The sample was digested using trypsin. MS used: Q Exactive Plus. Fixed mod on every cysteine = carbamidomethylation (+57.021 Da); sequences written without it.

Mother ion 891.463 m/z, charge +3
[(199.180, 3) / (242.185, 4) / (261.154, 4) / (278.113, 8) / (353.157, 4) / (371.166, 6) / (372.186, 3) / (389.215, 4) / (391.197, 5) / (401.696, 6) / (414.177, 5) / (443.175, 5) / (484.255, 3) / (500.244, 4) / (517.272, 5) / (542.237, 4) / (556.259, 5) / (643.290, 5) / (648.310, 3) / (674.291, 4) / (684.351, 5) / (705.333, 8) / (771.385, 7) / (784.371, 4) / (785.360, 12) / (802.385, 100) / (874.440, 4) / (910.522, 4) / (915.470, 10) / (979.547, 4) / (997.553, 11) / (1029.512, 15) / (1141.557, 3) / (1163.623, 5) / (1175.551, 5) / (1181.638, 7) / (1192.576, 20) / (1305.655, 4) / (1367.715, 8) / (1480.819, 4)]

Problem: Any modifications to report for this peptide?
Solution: No, nothing to report.

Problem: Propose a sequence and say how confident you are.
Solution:
#1 LLKPESELSPSWIYNLPGMQQNK (confidence 99%)

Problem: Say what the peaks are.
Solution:
199.180 → a2
242.185 → LK internal
261.154 → y2
278.113 → YN internal
371.166 → QQN internal
372.186 → y3-NH3
389.215 → y3
391.197 → IYN internal
401.696 → y7(2+)
414.177 → PGMQ internal
443.175 → PESE internal
484.255 → PSWI internal
500.244 → y4-NH3
517.272 → y4
542.237 → PGMQQ internal
556.259 → PESEL internal
643.290 → PESELS internal
648.310 → y5
705.333 → y6
785.360 → y7-NH3
802.385 → y7
910.522 → b8
915.470 → y8
979.547 → b9-H2O
997.553 → b9
1029.512 → y9
1163.623 → b11-H2O
1175.551 → y10-NH3
1181.638 → b11
1192.576 → y10
1305.655 → y11
1367.715 → b12